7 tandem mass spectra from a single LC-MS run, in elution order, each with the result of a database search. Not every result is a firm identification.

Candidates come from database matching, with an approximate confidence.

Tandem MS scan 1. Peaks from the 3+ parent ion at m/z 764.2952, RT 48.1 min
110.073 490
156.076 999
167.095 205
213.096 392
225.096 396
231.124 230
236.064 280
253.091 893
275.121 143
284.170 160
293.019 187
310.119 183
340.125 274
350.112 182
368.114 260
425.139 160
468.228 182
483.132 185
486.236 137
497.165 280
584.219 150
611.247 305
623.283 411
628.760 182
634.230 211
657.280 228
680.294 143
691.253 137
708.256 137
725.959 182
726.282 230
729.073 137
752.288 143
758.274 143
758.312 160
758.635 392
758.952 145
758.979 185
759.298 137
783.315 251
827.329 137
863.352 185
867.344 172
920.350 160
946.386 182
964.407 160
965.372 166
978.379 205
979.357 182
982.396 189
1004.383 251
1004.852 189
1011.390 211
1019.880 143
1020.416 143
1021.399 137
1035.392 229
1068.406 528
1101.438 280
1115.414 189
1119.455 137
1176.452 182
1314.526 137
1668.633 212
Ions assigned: {"156.076": "y1 +H", "284.170": "y2 +K", "486.236": "y4 +SD", "623.283": "y5 +H", "867.344": "y7 +ED", "982.396": "y8 +D", "1119.455": "y9 +H", "628.760": "y10^2 +H", "783.315": "y12^2 +H[Carbamidomethyl]D", "1019.880": "y16^2", "725.959": "y17^3 +H", "253.091": "b2 +DH", "368.114": "b3 +D", "611.247": "b5 +DK", "726.282": "b6 +D", "920.350": "b7 +H[Carbamidomethyl]", "1035.392": "b8 +D", "1068.406": "b17^2", "468.228": "y4-18", "965.372": "y8-17", "1101.438": "y9-18", "1011.390": "y16-17^2", "350.112": "b3-18", "708.256": "b6-18", "225.096": "a2", "340.125": "a3", "758.635": "p-17^3", "425.139": "int DH[Carbamidomethyl]D", "497.165": "int HDED", "110.073": "Imm-H"}
Possible sequences:
1. DHDDKDH[Carbamidomethyl]DHHDEDHSDKH - about even
2. DHDDKDHDHH[Carbamidomethyl]DEDHSDKH - less likely
Neutral mass: 2289.864 Da

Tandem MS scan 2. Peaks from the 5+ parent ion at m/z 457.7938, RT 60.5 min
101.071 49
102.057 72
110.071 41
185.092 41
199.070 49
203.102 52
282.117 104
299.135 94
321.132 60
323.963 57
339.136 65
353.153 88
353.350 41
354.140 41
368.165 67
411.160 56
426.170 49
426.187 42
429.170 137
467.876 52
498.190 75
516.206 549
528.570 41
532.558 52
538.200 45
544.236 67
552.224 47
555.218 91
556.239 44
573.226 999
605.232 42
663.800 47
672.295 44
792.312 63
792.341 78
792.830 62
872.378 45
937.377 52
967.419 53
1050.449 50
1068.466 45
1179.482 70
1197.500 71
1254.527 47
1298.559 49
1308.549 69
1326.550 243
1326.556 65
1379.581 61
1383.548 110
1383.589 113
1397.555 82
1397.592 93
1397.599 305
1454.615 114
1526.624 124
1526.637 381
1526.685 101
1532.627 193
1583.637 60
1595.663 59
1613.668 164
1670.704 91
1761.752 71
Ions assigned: {"429.170": "y3 +H[Carbamidomethyl]SE", "516.206": "y4 +S", "573.226": "y5 +G", "672.295": "y6 +V", "967.419": "b8", "1068.466": "b9 +T", "1197.500": "b10 +E", "1326.550": "b11 +E", "1397.592": "b12 +A", "1526.624": "b13 +E", "1613.668": "b14 +S", "411.160": "y3-18", "498.190": "y4-18", "555.218": "y5-18", "1050.449": "b9-18", "1179.482": "b10-18", "1308.549": "b11-18", "1379.581": "b12-18", "1595.663": "b14-18", "203.102": "a2", "1298.559": "a11", "110.071": "Imm-H"}
Possible sequences:
1. TEHTHSHHTEEAESVGSH[Carbamidomethyl]SE - about even
2. TEHTHSHHTEEAESVGSHSE[Carbamidomethyl] - less likely
Neutral mass: 2283.933 Da

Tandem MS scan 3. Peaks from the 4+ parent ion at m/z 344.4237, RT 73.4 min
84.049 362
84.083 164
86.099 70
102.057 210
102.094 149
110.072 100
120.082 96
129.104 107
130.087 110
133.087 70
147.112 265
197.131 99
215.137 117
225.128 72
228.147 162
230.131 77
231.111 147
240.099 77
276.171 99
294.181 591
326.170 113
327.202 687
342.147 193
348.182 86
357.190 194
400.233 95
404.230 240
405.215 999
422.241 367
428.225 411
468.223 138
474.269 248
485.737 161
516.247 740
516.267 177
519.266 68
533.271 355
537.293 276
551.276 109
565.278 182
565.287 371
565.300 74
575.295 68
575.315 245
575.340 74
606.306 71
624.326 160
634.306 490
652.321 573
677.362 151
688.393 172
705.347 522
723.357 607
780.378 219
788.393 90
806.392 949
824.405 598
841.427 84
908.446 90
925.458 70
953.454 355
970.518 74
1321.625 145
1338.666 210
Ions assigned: {"147.112": "y1 +K", "294.181": "y2 +F", "422.241": "y3 +Q", "228.147": "b2 +RA", "357.190": "b3 +E", "428.225": "b4 +A", "565.287": "b5 +H", "652.321": "b6 +S", "723.357": "b7 +A", "824.405": "b8 +T", "953.454": "b9 +E", "129.104": "y1-18", "130.087": "y1-17", "276.171": "y2-18", "404.230": "y3-18", "405.215": "y3-17", "533.271": "y4-18", "565.278": "y10-18^2", "634.306": "b6-18", "705.347": "b7-18", "806.392": "b8-18", "468.223": "b9-18^2", "400.233": "a4", "537.293": "a5", "624.326": "a6", "925.458": "a9", "110.072": "Imm-H", "120.082": "Imm-F"}
Possible sequences:
1. RAEAHSATEQFK - more likely than not
Neutral mass: 1373.666 Da

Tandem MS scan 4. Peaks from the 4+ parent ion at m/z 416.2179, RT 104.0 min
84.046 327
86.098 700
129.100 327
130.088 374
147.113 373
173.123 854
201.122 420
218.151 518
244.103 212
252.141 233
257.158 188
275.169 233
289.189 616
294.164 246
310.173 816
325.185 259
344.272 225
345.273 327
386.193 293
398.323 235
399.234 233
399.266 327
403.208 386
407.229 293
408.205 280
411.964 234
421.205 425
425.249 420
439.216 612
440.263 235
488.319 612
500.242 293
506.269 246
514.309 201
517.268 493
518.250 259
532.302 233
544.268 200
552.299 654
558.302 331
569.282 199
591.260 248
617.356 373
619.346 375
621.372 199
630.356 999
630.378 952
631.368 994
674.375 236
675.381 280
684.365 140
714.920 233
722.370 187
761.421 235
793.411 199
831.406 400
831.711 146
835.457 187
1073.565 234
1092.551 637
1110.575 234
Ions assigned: {"147.113": "y1 +K", "310.173": "y2 +Y", "439.216": "y3 +E", "552.299": "y4 +I", "294.164": "b2 +RH", "408.205": "b3 +N", "722.370": "b5 +EK[Carbamidomethyl]", "835.457": "b6 +L", "1110.575": "b9 +TSS", "129.100": "y1-18", "130.088": "y1-17", "421.205": "y3-18", "1092.551": "b9-18", "411.964": "p-17^4", "86.098": "Imm-L/I"}
Possible sequences:
1. RHNEK[Carbamidomethyl]LTSSIEYK - less likely
2. RHNE[Carbamidomethyl]KLTSSIEYK - less likely
3. RHNE[Carbamidomethyl]KLTSSLEYK - less likely
Neutral mass: 1660.842 Da

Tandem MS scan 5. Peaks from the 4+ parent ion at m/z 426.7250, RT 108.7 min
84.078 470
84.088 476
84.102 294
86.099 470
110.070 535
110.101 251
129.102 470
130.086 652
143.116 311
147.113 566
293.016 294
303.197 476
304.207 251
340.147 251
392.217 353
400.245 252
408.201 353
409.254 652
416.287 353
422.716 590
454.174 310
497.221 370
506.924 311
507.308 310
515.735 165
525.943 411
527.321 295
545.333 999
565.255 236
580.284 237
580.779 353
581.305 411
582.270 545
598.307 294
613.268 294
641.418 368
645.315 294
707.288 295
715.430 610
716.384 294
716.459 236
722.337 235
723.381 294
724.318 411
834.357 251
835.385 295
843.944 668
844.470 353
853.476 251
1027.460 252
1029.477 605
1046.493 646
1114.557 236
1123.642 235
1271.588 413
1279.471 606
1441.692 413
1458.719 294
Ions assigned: {"147.113": "y1 +K", "303.197": "y3 +GV", "416.287": "y4 +L", "545.333": "y5 +E", "715.430": "y7 +GI", "506.924": "y15^3", "582.270": "b5", "1046.493": "b10", "580.284": "b11^2 +I", "1458.719": "b14 +ELG", "129.102": "y1-18", "130.086": "y1-17", "527.321": "y5-18", "835.385": "b8-17", "1271.588": "b12-17", "1441.692": "b14-17", "408.201": "int HAAQ", "86.099": "Imm-L/I", "110.070": "Imm-H"}
Possible sequences:
1. [Carbamidomethyl]-KGSDHAAQHGIELGVK - about even
2. KGSDH[Carbamidomethyl]AAQHGIELGVK - less likely
3. K[Carbamidomethyl]GSDHAAQHGIELGVK - less likely
Neutral mass: 1702.871 Da

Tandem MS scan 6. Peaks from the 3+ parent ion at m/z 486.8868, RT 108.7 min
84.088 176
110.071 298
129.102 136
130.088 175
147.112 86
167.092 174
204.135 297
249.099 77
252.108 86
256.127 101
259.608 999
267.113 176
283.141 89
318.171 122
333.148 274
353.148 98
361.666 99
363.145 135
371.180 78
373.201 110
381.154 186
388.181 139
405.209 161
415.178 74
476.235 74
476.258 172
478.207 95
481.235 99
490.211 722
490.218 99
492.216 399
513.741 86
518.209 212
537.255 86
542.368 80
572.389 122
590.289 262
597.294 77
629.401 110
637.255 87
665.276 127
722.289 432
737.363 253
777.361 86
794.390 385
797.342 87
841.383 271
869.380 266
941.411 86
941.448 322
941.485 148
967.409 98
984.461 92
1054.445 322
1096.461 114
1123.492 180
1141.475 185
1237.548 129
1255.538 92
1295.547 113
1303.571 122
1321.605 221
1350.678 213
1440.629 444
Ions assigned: {"147.112": "y1 +K", "204.135": "y2 +G", "318.171": "y3 +N", "405.209": "y4 +S", "590.289": "y6 +NA", "737.363": "y7 +F", "794.390": "y8 +G", "941.448": "y9 +F", "381.154": "b3 +[Carbamidomethyl]-HEG", "518.209": "b4 +H", "259.608": "b4^2", "665.276": "b5 +F", "333.148": "b5^2", "722.289": "b6 +G", "869.380": "b7 +F", "492.216": "b8^2 +N", "1054.445": "b9 +A", "1141.475": "b10 +S", "1255.538": "b11 +N", "129.102": "y1-18", "130.088": "y1-17", "388.181": "y4-17", "777.361": "y8-17", "363.145": "b3-18", "1123.492": "b10-18", "167.092": "a1", "490.218": "a4", "110.071": "Imm-H"}
Possible sequences:
1. [Carbamidomethyl]-HEGHFGFNASNGK - about even
2. HEGH[Carbamidomethyl]FGFNASNGK - less likely
3. H[Carbamidomethyl]EGHFGFNASNGK - less likely
Neutral mass: 1457.639 Da

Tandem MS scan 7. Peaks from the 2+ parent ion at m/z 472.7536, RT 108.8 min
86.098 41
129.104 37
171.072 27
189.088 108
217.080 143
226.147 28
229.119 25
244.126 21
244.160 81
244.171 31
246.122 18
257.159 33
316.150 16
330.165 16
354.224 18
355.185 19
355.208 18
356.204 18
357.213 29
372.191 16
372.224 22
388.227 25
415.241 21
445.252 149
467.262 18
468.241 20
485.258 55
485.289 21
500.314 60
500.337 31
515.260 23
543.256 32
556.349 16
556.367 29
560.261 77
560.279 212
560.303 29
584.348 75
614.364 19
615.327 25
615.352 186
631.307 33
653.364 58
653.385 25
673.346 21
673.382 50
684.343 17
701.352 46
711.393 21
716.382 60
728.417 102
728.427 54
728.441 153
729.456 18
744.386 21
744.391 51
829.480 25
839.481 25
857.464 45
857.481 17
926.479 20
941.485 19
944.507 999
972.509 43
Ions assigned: {"372.224": "y3 +QPK", "500.314": "y4 +K", "615.352": "y5 +D", "728.427": "y6 +I", "857.481": "y7 +E", "217.080": "b2 +SE", "330.165": "b3 +I", "701.352": "b6 +DKQ", "129.104": "y1-18", "711.393": "y6-17", "356.204": "y6-17^2", "189.088": "a2", "673.346": "a6", "944.507": "p", "86.098": "Imm-L/I"}
Possible sequences:
1. SEIDKQPK - almost certain
Calculated monoisotopic mass: 943.4975 Da
Protein match: Putative peptidyl-prolyl cis-trans isomerase HP_0175 (HP_0175, P56112)
Neutral mass: 943.493 Da

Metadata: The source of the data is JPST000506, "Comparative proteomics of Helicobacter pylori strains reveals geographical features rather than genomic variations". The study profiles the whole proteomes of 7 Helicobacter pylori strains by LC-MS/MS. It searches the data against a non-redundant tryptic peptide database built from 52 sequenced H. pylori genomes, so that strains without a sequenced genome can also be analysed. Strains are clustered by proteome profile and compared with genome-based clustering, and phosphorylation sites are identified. Conditions of this sample: organism: Helicobacter pylori. Peptides were produced with trypsin as the protease.